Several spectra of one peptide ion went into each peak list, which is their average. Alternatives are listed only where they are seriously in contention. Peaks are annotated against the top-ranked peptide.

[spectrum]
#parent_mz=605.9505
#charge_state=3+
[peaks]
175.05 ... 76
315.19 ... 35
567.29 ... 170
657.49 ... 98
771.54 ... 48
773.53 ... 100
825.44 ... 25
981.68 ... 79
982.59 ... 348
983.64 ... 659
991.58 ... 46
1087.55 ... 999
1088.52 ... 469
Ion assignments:
y1 175.05
y4 567.29
y8 1087.55
y6-18 825.44
y8+i 1088.52
Sequences that fit:
1. DVEAADKPFEFFMNR [low, 60%]

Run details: Organism: Escherichia coli. Fragmentation by HCD. Fragments were measured at unit resolution, so match them within 0.5 m/z.